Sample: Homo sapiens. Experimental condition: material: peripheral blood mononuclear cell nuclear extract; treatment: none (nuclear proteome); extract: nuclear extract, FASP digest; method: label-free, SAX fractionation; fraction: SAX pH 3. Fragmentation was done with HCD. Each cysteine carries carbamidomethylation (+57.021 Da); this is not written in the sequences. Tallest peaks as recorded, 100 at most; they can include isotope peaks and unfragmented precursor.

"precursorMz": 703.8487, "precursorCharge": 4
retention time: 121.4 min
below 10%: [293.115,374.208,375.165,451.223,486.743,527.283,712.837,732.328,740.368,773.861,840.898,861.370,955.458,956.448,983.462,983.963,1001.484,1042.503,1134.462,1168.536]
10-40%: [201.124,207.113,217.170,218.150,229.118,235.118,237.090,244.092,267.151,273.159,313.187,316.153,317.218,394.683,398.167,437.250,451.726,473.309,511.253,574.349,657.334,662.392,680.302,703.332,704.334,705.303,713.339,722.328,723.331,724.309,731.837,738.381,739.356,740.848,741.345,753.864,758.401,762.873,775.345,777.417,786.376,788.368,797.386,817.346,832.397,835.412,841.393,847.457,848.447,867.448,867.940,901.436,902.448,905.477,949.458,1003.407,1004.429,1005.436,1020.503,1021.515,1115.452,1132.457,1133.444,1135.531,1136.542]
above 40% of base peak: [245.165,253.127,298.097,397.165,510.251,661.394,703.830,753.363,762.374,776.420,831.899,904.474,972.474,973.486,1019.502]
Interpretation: CHVLPDLKEEDGSLSLDGADSTGVVAK, probability 99%
Modified residues: only the fixed ones
Calculated monoisotopic mass: 2811.3597 Da
Share of listed intensity explained: 42%
From protein: Transcription intermediary factor 1-beta (TRIM28, Q13263)
Protein's organism: Homo sapiens
Peak assignments: 201.124 is y2-NH3; 218.150 is y2; 229.118 is internal-DL; 244.092 is internal-DGA; 298.097 is b2; 317.218 is y3; 397.165 is b3; 398.167 is b3 isotope; 473.309 is y5; 510.251 is b4; 511.253 is b4 isotope; 661.394 is y7; 662.392 is y7 isotope; 722.328 is b6; 723.331 is b6 isotope; 731.837 is b13-H2O^2; 732.328 is b13-NH3^2; 758.401 is y8-H2O; 776.420 is y8; 777.417 is y8 isotope; 797.386 is b14^2; 831.899 is b15-H2O^2; 832.397 is b15-H2O^2 isotope; 835.412 is b7; 840.898 is b15^2; 847.457 is y9; 904.474 is y10; 905.477 is y10 isotope; 983.462 is b18^2; 983.963 is b18^2 isotope; 1001.484 is y11-H2O; 1019.502 is y11; 1020.503 is y11 isotope; 1021.515 is y11 2nd isotope